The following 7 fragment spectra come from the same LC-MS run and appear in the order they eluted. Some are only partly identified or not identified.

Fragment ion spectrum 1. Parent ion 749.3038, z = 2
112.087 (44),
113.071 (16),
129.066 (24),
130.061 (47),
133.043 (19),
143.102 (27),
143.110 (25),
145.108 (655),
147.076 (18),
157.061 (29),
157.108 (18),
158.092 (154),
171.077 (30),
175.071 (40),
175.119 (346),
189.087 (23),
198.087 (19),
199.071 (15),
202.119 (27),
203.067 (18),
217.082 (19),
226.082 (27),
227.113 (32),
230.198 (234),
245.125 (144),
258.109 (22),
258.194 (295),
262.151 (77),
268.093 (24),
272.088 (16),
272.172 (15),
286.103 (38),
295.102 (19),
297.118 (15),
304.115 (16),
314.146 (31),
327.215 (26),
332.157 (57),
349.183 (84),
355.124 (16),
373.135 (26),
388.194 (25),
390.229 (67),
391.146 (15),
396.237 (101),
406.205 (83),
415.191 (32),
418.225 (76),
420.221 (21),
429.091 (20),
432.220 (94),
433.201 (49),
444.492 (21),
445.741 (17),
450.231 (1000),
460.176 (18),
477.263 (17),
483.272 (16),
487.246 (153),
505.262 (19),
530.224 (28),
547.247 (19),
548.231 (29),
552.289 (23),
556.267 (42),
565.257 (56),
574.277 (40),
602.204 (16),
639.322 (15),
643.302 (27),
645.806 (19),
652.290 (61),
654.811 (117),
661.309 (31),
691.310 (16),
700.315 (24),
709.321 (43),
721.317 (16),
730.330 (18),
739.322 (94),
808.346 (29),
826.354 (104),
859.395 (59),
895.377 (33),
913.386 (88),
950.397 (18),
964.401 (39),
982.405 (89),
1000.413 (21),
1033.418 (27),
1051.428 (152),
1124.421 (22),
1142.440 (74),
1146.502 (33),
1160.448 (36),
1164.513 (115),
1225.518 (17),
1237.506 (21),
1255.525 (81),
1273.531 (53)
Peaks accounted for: 175.12 = y1 +R, 262.15 = y2 +S, 349.18 = y3 +S, 450.23 = y4 +T, 565.26 = y5 +D, 652.29 = y6 +S, 739.32 = y7 +S, 826.35 = y8 +S, 913.39 = y9 +S, 258.19 = b1 +[iTRAQ4plex]-L, 418.23 = b2 +C[Carbamidomethyl], 157.11 = y1-H2O, 158.09 = y1-NH3, 245.13 = y2-NH3, 332.16 = y3-NH3, 432.22 = y4-H2O, 433.20 = y4-NH3, 547.25 = y5-H2O, 548.23 = y5-NH3, 721.32 = y7-H2O, 808.35 = y8-H2O, 895.38 = y9-H2O, 982.41 = y10-H3PO4, 1142.44 = y11-H3PO4, 487.25 = b3-H3PO4, 574.28 = b4-H3PO4, 661.31 = b5-H3PO4, 950.40 = b8-H3PO4, 1225.52 = b11-H3PO4, 230.20 = a1, 390.23 = a2, 700.32 = p-H3PO4++, 147.08 = int(SS-CO), 157.06 = int(SS-H2O), 171.08 = int(TS-H2O), 175.07 = int(SS), 189.09 = int(TS), 199.07 = int(DT-H2O), 203.07 = int(SD), 217.08 = int(DT), 286.10 = int(SDT-H2O), 304.12 = int(SDT), 391.15 = int(SSDT), 112.09 = imm(R-NH3), 133.04 = imm(C(cam)), 145.11 = whole tag
Candidates, best first:
- [iTRAQ4plex]-LC[Carbamidomethyl]S[Phospho]SSSSDTSSR (prob. 0.90)
- [iTRAQ4plex]-LC[Carbamidomethyl]SS[Phospho]SSSDTSSR (prob. 0.10)
Formula: C50[13C]3H93N17[15N]O28PS
Precursor error: -0.4 ppm
Backbone bonds with an ion: 11 of 11
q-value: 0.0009

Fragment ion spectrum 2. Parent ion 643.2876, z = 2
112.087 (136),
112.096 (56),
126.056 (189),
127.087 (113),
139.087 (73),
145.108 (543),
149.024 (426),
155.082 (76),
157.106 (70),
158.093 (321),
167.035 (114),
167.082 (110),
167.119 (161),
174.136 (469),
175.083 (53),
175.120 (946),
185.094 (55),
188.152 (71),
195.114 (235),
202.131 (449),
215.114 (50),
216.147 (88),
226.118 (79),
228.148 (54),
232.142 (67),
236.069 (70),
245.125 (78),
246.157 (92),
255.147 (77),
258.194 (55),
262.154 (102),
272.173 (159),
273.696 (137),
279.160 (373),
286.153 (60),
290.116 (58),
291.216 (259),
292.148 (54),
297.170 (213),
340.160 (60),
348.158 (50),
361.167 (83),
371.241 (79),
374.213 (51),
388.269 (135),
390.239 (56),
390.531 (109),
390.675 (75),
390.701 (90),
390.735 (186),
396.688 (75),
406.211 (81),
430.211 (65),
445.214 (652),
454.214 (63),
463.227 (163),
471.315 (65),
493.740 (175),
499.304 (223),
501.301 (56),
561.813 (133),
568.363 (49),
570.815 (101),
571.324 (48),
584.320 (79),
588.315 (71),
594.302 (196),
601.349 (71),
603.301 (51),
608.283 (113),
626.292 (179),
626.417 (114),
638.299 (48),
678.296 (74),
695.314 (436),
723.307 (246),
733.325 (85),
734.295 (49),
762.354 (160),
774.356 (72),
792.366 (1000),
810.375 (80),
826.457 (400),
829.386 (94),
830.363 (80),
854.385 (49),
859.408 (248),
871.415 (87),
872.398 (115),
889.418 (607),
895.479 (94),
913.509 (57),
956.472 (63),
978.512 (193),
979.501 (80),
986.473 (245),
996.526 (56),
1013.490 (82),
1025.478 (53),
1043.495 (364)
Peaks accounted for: 175.12 = y1 +R, 262.15 = y2 +S, 406.21 = y4 +GS, 463.23 = y5 +G, 626.29 = y6 +Y, 202.13 = b1 +[iTRAQ4plex]-G, 157.11 = y1-H2O, 158.09 = y1-NH3, 245.13 = y2-NH3, 445.21 = y5-H2O, 608.28 = y6-H2O, 695.31 = y7-H3PO4, 348.16 = y7-H3PO4++, 792.37 = y8-H3PO4, 396.69 = y8-H3PO4++, 889.42 = y9-H3PO4, 986.47 = y10-H3PO4, 493.74 = y10-H3PO4++, 1013.49 = b10-H3PO4, 174.14 = a1, 594.30 = p-H3PO4++, 167.12 = int(PP-CO), 195.11 = int(PP), 112.09 = imm(R-NH3), 145.11 = whole tag
Candidates, best first:
- [iTRAQ4plex]-GPPPS[Phospho]YGGSSR (prob. 0.90)
- [iTRAQ4plex]-GPPPSYGGS[Phospho]SR (prob. 0.05)
Formula: C49[13C]3H81N15[15N]O20P
Precursor error: -1.2 ppm
Backbone bonds with an ion: 6 of 10
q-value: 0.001

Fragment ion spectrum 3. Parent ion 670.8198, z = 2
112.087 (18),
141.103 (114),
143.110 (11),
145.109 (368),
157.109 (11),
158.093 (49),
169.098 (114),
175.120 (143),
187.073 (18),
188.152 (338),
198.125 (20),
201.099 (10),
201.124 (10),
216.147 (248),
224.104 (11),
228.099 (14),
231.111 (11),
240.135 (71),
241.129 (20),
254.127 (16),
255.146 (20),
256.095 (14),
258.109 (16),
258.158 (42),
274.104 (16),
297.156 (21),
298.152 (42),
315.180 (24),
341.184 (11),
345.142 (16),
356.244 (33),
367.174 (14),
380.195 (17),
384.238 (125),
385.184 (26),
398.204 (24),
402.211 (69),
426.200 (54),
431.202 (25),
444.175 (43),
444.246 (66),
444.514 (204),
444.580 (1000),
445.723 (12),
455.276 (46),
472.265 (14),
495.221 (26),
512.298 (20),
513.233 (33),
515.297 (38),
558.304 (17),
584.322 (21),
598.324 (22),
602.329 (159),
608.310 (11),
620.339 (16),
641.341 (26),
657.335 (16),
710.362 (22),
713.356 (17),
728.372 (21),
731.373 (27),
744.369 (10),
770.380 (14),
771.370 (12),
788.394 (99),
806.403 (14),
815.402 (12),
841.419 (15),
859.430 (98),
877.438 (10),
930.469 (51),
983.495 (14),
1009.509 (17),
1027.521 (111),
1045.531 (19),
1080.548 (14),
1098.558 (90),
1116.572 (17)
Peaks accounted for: 175.12 = y1 +R, 216.15 = b1 +[iTRAQ4plex]-A, 384.24 = b3 +PA, 455.28 = b4 +A, 512.30 = b5 +G, 641.34 = b6 +E, 728.37 = b7 +S, 157.11 = y1-H2O, 158.09 = y1-NH3, 258.16 = y2-H3PO4, 315.18 = y3-H3PO4, 402.21 = y4-H3PO4, 515.30 = y5-H3PO4, 602.33 = y6-H3PO4, 731.37 = y7-H3PO4, 788.39 = y8-H3PO4, 859.43 = y9-H3PO4, 930.47 = y10-H3PO4, 1027.52 = y11-H3PO4, 710.36 = b7-H2O, 188.15 = a1, 356.24 = a3, 240.14 = int(PAA), 256.10 = int(GES-H2O), 258.11 = int(AGE), 274.10 = int(GES), 297.16 = int(PAAG), 345.14 = int(AGES), 426.20 = int(PAAGE), 513.23 = int(PAAGES), 112.09 = imm(R-NH3), 145.11 = whole tag
Candidates, best first:
- [iTRAQ4plex]-APAAGESLSGT[Phospho]R (prob. 0.65)
- [iTRAQ4plex]-APAAGESLS[Phospho]GTR (prob. 0.35)

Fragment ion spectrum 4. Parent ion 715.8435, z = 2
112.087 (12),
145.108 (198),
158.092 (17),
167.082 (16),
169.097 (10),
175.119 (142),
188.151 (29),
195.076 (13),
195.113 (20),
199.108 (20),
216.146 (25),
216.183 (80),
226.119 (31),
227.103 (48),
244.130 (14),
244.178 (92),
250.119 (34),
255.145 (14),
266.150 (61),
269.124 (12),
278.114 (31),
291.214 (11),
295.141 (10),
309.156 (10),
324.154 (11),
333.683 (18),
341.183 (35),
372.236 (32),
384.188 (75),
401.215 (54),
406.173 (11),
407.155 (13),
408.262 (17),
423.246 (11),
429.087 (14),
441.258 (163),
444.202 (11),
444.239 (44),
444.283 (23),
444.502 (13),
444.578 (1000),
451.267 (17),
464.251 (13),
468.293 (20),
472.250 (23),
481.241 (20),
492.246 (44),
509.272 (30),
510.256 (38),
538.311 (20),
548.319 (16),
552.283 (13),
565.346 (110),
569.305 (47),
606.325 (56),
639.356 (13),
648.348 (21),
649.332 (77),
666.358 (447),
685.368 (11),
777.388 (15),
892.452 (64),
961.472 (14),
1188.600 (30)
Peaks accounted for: 175.12 = y1 +R, 401.22 = y3 +PE, 472.25 = y4 +A, 569.31 = y5 +P, 666.36 = y6 +P, 333.68 = y6++, 892.45 = y8 +PE, 244.18 = b1 +[iTRAQ4plex]-V, 372.24 = b2 +Q, 158.09 = y1-NH3, 384.19 = y3-NH3, 552.28 = y5-NH3, 648.35 = y6-H2O, 649.33 = y6-NH3, 777.39 = y7-H2O, 961.47 = y9-H3PO4, 481.24 = y9-H3PO4++, 441.26 = b3-H3PO4, 538.31 = b4-H3PO4, 216.18 = a1, 266.15 = int(PPA), 324.15 = int(PEP), 492.25 = int(PEPPA), 112.09 = imm(R-NH3), 145.11 = whole tag
Candidates, best first:
- [iTRAQ4plex]-VQS[Phospho]PEPPAPER (prob. 0.99)
Formula: C56[13C]3H96N16[15N]O22P
Precursor error: +0.0 ppm
Backbone bonds with an ion: 8 of 10
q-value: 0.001

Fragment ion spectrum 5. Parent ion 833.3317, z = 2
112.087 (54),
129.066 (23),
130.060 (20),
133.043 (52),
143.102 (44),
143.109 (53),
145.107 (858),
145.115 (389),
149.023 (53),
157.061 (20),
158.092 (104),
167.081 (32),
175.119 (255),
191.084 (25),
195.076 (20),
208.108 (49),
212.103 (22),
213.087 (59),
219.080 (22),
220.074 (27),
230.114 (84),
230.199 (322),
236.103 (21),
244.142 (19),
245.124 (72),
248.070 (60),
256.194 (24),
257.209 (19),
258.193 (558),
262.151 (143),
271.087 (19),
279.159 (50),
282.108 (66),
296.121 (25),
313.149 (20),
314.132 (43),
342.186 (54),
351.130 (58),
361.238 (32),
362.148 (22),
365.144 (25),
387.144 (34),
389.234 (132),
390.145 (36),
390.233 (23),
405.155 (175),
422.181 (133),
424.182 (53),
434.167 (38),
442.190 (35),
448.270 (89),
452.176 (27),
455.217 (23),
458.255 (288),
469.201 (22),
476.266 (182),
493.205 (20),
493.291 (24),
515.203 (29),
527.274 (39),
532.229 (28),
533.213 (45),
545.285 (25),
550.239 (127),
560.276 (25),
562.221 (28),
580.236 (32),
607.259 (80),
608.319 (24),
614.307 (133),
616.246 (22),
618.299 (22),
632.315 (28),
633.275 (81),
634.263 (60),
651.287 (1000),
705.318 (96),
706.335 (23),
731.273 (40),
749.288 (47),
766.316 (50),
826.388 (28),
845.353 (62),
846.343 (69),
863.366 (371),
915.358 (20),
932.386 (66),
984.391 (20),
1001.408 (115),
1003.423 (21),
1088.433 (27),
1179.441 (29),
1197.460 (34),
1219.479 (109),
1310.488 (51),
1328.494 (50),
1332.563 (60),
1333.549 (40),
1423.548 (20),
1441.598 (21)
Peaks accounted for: 175.12 = y1 +R, 262.15 = y2 +S, 422.18 = y3 +C[Carbamidomethyl], 550.24 = y4 +Q, 651.29 = y5 +T, 766.32 = y6 +D, 863.37 = y7 +P, 258.19 = b1 +[iTRAQ4plex]-I, 389.23 = b2 +M, 476.27 = b3 +S, 158.09 = y1-NH3, 244.14 = y2-H2O, 245.12 = y2-NH3, 405.16 = y3-NH3, 532.23 = y4-H2O, 533.21 = y4-NH3, 633.28 = y5-H2O, 634.26 = y5-NH3, 749.29 = y6-NH3, 845.35 = y7-H2O, 846.34 = y7-NH3, 932.39 = y8-H3PO4, 1179.44 = y10-H3PO4, 1310.49 = y11-H3PO4, 458.26 = b3-H2O, 705.32 = b5-H3PO4, 230.20 = a1, 361.24 = a2, 448.27 = a3, 191.08 = int(MS-CO), 212.10 = int(TQ-H2O), 213.09 = int(PD), 219.08 = int(MS), 220.07 = int(SC[Carbamidomethyl]-CO), 230.11 = int(TQ), 248.07 = int(SC[Carbamidomethyl]), 296.12 = int(PDT-H2O), 314.13 = int(PDT), 390.15 = int(TQC[Carbamidomethyl]), 442.19 = int(PDTQ), 112.09 = imm(R-NH3), 133.04 = imm(C(cam)), 145.11 = whole tag, 390.23 = b2 iso1
Candidates, best first:
- [iTRAQ4plex]-IMSC[Carbamidomethyl]S[Phospho]PDTQC[Carbamidomethyl]SR (prob. 0.98)
Formula: C58[13C]3H105N19[15N]O26PS3
Precursor error: +0.5 ppm
Backbone bonds with an ion: 10 of 11

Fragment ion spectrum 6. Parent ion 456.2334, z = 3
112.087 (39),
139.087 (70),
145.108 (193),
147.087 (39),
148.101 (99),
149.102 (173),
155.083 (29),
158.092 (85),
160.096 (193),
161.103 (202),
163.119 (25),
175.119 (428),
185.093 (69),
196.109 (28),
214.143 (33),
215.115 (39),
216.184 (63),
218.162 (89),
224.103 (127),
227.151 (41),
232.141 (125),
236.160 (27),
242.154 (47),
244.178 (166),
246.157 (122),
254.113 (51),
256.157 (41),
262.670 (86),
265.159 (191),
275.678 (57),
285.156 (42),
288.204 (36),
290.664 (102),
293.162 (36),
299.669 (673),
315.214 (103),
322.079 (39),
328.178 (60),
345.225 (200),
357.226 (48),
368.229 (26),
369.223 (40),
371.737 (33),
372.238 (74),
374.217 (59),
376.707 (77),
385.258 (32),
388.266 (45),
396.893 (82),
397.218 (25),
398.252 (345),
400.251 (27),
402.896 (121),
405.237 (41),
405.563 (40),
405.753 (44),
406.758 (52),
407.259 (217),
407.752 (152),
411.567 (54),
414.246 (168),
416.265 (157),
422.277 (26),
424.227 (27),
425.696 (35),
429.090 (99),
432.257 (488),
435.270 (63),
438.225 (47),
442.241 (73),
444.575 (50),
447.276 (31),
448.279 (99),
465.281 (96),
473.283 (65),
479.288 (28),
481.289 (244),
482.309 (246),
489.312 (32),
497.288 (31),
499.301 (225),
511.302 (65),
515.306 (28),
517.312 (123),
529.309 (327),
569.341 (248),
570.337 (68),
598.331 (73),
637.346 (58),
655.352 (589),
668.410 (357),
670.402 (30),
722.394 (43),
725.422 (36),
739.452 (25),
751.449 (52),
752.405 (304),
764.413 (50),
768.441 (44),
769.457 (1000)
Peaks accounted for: 175.12 = y1 +R, 232.14 = y2 +G, 345.23 = y3 +L, 432.26 = y4 +S, 529.31 = y5 +P, 265.16 = y5++, 425.70 = y8++ +PGS[Phospho], 244.18 = b1 +[iTRAQ4plex]-V, 315.21 = b2 +A, 416.27 = b3 +T, 517.31 = b4 +T, 158.09 = y1-NH3, 215.12 = y2-NH3, 414.25 = y4-H2O, 511.30 = y5-H2O, 256.16 = y5-H2O++, 598.33 = y6-H3PO4, 299.67 = y6-H3PO4++, 655.35 = y7-H3PO4, 328.18 = y7-H3PO4++, 752.41 = y8-H3PO4, 376.71 = y8-H3PO4++, 398.25 = b3-H2O, 499.30 = b4-H2O, 216.18 = a1, 388.27 = a3, 489.31 = a4, 155.08 = int(PG), 185.09 = int(PS), 322.08 = int(PGS[Phospho]), 112.09 = imm(R-NH3), 145.11 = whole tag
Candidates, best first:
- [iTRAQ4plex]-VATTPGS[Phospho]PSLGR (prob. 0.98)
Formula: C52[13C]3H96N16[15N]O21P
Precursor error: +0.6 ppm
Backbone bonds with an ion: 9 of 11
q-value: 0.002

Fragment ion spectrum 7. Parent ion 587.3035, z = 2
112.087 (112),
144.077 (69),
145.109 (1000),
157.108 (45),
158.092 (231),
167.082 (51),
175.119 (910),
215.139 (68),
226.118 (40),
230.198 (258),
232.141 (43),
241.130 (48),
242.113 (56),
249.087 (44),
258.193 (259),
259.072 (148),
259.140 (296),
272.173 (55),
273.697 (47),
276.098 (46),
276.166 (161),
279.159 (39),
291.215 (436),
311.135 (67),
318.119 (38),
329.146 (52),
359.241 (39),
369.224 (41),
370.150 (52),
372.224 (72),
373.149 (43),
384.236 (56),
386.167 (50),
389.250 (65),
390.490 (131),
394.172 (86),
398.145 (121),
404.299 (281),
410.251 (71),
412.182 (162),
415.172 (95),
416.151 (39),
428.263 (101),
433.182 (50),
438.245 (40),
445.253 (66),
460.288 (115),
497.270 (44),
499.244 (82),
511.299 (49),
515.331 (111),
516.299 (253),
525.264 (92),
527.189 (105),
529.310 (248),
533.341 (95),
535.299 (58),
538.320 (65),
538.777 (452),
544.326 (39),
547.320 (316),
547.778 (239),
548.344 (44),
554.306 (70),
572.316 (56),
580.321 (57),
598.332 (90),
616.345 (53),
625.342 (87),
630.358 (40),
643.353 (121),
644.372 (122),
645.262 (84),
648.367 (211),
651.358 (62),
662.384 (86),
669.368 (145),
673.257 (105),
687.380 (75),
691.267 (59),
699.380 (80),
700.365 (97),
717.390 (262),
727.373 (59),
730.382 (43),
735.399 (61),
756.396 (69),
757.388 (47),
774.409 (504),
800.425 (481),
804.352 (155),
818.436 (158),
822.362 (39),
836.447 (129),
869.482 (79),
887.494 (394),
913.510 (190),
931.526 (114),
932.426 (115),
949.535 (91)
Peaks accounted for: 175.12 = y1 +R, 276.17 = y2 +T, 389.25 = y3 +I, 460.29 = y4 +A, 547.32 = y5 +S, 648.37 = y6 +T, 258.19 = b1 +[iTRAQ4plex]-L, 359.24 = b2 +T, 157.11 = y1-H2O, 158.09 = y1-NH3, 259.14 = y2-NH3, 372.22 = y3-NH3, 630.36 = y6-H2O, 717.39 = y7-H3PO4, 818.44 = y8-H3PO4, 428.26 = b3-H3PO4, 529.31 = b4-H3PO4, 616.35 = b5-H3PO4, 687.38 = b6-H3PO4, 230.20 = a1, 538.32 = p-H3PO4++, 112.09 = imm(R-NH3), 145.11 = whole tag
Candidates, best first:
- [iTRAQ4plex]-LTS[Phospho]TSAITR (prob. 0.85)
- [iTRAQ4plex]-LTST[Phospho]SAITR (prob. 0.05)
Formula: C43[13C]3H85N13[15N]O19P
Precursor error: +0.0 ppm
Backbone bonds with an ion: 8 of 8

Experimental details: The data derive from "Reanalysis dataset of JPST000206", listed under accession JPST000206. Organism of origin: Homo sapiens. IMAC phosphopeptide enrichment, iTRAQ labelling (metastatic 116/117, parent 114/115), SCX fractionation, reversed-phase LC-MS/MS on LTQ Orbitrap Velos with HCD or CID fragmentation. The sample: strain: HCT116; material: cells; extract: IMAC phosphopeptide enrichment; itraq mix: metastatic clone (116, 117) and non-metastatic parent clone (114, 115). Proteolysis: trypsin. For these measurements the instrument was LTQ Orbitrap Velos.